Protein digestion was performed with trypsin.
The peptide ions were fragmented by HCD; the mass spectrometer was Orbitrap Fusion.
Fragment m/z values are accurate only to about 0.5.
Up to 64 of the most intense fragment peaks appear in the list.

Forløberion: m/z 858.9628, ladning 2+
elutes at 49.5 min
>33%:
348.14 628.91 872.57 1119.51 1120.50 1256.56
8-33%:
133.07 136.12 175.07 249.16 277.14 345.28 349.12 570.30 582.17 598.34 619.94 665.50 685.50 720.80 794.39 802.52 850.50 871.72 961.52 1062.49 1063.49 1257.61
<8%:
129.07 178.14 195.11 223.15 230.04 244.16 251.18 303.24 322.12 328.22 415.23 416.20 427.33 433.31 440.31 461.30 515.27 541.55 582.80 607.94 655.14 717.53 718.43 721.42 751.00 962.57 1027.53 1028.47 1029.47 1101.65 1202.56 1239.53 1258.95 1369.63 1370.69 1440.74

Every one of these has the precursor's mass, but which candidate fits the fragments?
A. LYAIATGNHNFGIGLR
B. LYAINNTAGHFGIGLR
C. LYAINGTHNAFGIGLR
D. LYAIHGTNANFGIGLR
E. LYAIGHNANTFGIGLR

D
Number of matched b and y ions: 15 for A, 15 for B, 14 for C, 19 for D and 16 for E.

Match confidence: high, 99%
What each peak is:
175.07: y1 +R
345.28: y3 +GL
515.27: y5 +GI
961.52: y9
1062.49: y10 +T
1119.51: y11 +G
1256.56: y12 +H
628.91: y12(2+)
1369.63: y13 +I
685.50: y13(2+)
1440.74: y14 +A
720.80: y14(2+)
802.52: y15(2+) +Y
277.14: b2 +LY
348.14: b3 +A
461.30: b4 +I
598.34: b5 +H
1202.56: b11
328.22: y3-17
440.31: y4-18
1101.65: y11-18
1239.53: y12-17
619.94: y12-18(2+)
249.16: a2
433.31: a4
570.30: a5
1027.53: a10
136.12: Y immonium
962.57: y9 13C
1063.49: y10 13C
1120.50: y11 13C
1257.61: y12 13C
1370.69: y13 13C